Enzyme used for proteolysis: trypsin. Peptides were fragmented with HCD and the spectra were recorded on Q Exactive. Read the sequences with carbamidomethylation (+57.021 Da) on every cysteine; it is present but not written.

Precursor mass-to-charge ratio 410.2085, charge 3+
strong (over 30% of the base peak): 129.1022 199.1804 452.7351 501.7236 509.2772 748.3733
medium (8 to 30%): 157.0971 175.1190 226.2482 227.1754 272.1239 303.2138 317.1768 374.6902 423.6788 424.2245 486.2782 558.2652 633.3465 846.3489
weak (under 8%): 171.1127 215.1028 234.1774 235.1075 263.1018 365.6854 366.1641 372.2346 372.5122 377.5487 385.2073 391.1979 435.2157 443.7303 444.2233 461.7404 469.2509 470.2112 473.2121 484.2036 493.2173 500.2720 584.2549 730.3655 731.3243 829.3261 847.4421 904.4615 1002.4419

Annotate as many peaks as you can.
175.1190 y1, 303.2138 y2, 470.2112 y3, 584.2549 y4, 731.3243 y5, 366.1641 y5^2+, 846.3489 y6, 423.6788 y6^2+, 473.2121 y7^2+, 1002.4419 y8, 501.7236 y8^2+, 558.2652 y9^2+, 372.5122 y9^3+, 227.1754 b2, 372.2346 y3-H3PO4, 486.2782 y4-H3PO4, 633.3465 y5-H3PO4, 317.1768 y5-H3PO4^2+, 748.3733 y6-H3PO4, 829.3261 y6-NH3, 374.6902 y6-H3PO4^2+, 847.4421 y7-H3PO4, 424.2245 y7-H3PO4^2+, 904.4615 y8-H3PO4, 452.7351 y8-H3PO4^2+, 509.2772 y9-H3PO4^2+, 199.1804 a2, 377.5487 precursor-H3PO4^3+, 129.1022 internal GV-CO, 157.0971 internal GV, 171.1127 internal IG, 215.1028 internal VD, 235.1075 internal DF-CO, 263.1018 internal DF, 272.1239 internal GVD, 385.2073 internal IGVD

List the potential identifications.
IIGVDFNS(ph)KR (0.99)